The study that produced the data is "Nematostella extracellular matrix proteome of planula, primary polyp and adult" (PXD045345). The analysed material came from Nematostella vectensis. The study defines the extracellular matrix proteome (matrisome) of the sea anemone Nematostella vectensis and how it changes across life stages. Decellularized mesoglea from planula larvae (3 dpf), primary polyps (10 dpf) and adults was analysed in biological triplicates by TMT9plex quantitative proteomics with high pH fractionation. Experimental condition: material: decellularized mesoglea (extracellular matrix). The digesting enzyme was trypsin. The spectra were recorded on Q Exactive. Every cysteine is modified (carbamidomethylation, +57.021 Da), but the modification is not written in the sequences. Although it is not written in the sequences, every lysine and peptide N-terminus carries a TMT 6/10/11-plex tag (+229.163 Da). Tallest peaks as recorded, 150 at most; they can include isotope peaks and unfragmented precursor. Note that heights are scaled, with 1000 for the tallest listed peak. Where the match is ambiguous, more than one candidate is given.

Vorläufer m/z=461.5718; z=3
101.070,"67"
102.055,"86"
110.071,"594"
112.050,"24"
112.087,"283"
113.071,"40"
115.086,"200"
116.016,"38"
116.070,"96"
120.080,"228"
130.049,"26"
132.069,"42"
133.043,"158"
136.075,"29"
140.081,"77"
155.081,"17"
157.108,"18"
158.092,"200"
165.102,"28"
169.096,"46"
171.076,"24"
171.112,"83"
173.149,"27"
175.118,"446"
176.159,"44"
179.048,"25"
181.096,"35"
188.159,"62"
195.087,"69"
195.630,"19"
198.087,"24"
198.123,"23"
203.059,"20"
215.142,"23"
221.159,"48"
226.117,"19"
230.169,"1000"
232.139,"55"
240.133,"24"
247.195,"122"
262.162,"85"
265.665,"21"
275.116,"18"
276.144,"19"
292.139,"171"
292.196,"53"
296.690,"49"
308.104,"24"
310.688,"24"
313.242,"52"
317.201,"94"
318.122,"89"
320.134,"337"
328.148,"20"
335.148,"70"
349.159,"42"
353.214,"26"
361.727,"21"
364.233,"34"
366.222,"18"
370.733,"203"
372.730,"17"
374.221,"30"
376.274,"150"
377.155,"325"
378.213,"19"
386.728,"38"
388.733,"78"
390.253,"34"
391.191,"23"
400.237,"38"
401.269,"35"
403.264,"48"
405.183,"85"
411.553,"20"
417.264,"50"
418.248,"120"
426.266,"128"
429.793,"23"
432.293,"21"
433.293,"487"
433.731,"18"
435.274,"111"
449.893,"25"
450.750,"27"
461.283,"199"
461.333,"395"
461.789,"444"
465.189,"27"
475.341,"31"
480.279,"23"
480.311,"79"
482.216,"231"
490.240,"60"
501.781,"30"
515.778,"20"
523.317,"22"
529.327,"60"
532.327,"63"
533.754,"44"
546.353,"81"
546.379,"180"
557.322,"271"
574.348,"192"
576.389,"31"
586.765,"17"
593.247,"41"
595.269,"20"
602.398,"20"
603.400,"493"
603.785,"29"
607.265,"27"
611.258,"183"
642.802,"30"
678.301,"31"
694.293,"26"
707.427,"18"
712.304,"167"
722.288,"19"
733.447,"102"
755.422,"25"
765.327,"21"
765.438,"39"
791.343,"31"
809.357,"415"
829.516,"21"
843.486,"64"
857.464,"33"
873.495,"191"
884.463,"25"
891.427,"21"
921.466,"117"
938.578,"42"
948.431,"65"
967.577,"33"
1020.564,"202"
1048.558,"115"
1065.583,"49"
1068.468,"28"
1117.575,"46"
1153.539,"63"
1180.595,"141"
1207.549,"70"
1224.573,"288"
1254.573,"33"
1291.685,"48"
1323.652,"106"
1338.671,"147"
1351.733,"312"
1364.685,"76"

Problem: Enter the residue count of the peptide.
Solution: The peptide is 9 residues long.

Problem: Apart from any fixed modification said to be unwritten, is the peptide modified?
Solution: No, there is none to report.

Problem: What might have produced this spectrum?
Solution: STRPTEFCR
P(correct): 99%

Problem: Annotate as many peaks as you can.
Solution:
y(1) 175.118
y(2) 335.148
y(3) 482.216
y(4) 611.258
y(5) 712.304
y(6) 809.357
y(6) 2+ 405.183
y(8) 2+ 533.754
b(1) 317.201
b(2) 418.248
b(3) 574.348
b(5) 2+ 386.728
b(7) 1048.558
y(1)-H2O 157.108
y(1)-NH3 158.092
y(2)-NH3 318.122
y(3)-NH3 465.189
y(4)-H2O 593.247
y(5)-H2O 694.293
y(6)-H2O 791.343
y(7)-NH3 948.431
b(2)-H2O 400.237
b(3)-NH3 557.322
b(5)-NH3 755.422
b(5)-NH3 2+ 378.213
b(6)-NH3 884.463
b(7)-H2O 2+ 515.778
a(2) 390.253
a(3) 546.353
a(7) 1020.564
int PTE 328.148
immonium E 102.055
immonium R-NH3 112.087
immonium F 120.080
immonium C(cam) 133.043
intact tag 230.169

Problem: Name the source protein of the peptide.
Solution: Coiled-coil domain-containing protein 81 (NEMVEDRAFT_v1g168814, A7SC01), residues 441 to 449.

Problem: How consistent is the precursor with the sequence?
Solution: Computed m/z 461.5731, giving -2.9 ppm error.

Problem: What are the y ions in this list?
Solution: y1, y2, y3, y4, y5, y6 and y8.

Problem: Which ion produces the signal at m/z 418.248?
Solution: m/z 418.248, ion b(2), the first 2 residues (ST), charge 1+.